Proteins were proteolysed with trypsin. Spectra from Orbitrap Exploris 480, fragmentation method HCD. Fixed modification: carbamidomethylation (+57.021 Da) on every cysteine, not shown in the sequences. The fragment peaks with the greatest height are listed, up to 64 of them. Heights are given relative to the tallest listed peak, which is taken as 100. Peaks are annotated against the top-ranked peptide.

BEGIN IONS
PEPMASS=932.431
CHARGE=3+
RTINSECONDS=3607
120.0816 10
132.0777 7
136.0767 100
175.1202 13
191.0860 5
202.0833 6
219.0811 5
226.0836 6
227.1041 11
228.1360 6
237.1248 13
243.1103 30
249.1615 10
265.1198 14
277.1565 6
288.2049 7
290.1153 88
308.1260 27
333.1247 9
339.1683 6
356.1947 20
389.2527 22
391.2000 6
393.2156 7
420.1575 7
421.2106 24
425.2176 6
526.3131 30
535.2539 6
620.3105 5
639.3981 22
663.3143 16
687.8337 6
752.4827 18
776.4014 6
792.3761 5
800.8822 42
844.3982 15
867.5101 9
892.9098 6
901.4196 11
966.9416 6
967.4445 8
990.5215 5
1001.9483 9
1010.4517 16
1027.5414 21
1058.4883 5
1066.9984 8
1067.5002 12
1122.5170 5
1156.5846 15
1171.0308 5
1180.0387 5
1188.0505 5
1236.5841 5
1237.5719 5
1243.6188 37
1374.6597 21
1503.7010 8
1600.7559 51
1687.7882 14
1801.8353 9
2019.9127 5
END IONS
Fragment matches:
175.1202	y1
288.2049	y2
389.2527	y3
526.3131	y4
639.3981	y5
752.4827	y6
867.5101	y7
1027.5414	y8
1156.5846	y9
1243.6188	y10
1374.6597	y11
687.8337	y11(2+)
1503.7010	y12
1600.7559	y13
800.8822	y13(2+)
1687.7882	y14
844.3982	y14(2+)
1801.8353	y15
901.4196	y15(2+)
966.9416	y16(2+)
2019.9127	y17
1010.4517	y17(2+)
1066.9984	y18(2+)
1188.0505	y20(2+)
308.1260	b2
421.2106	b3
535.2539	b4
663.3143	b5
776.4014	b6
792.3761	y13-NH3(2+)
892.9098	y15-NH3(2+)
1001.9483	y17-NH3(2+)
1058.4883	y18-NH3(2+)
1122.5170	y19-NH3(2+)
290.1153	b2-H2O
393.2156	a3
191.0860	internal-SM-CO
202.0833	internal-NS
219.0811	internal-SM
227.1041	internal-PE
228.1360	internal-IN
243.1103	internal-NQ
249.1615	internal-YI-CO
277.1565	internal-YI
333.1247	internal-SMN
356.1947	internal-INQ
391.2000	internal-YIN
420.1575	internal-SMNS
136.0767	Y immonium
967.4445	y16(2+)+i
1067.5002	y18(2+)+i
Top candidate: [Carbamyl]-TYINQLSMNSPEMSECDILHTLR
Confidence in the match: fairly confident
Elemental formula: C116H187N33O41S3 | Monoisotopic mass: 2794.2724 Da | Matched intensity: 90% | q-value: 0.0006 | Residues whose order the peaks leave open: T1-Y2